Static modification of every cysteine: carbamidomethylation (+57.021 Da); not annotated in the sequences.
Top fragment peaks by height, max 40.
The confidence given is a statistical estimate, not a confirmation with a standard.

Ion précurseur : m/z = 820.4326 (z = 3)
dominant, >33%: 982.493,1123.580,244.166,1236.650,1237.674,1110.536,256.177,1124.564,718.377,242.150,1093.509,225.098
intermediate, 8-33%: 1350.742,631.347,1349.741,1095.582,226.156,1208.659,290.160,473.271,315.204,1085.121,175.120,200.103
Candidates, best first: {"RVPGPTLDDTALLQYTSGTTGAPK": "90%"}
Modified residues: none
Chemical formula: C107H175N29O37
Calculated monoisotopic mass: 2458.2704 Da
Error: +2.3 ppm
Bonds covered: 10 of 23
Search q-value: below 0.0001
Order taken from the database: R1-V2, P3-A11, Y15-T16, G18-T19, T20-G21, P23-K24
Identified fragments:
mz,ion
244.166,y(2)
315.204,y(3)
473.271,y(5)
631.347,y(7)
718.377,y(8)
982.493,y(10)
1110.536,y(11)
256.177,b(2)
1123.580,b(11)
1236.650,b(12)
1349.741,b(13)
226.156,y(2)-H2O
1093.509,y(11)-NH3
1095.582,a(11)
1208.659,a(12)
242.150,int. LQ
1350.742,b(13) isotope

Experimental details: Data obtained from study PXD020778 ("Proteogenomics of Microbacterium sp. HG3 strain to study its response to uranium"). This sample is of Microbacterium sp. origin. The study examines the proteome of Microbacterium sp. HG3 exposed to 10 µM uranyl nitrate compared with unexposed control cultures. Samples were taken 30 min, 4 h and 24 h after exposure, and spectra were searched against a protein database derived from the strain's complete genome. Sample details: strain: HG3. The digestion used trypsin. Acquired on Q Exactive HF.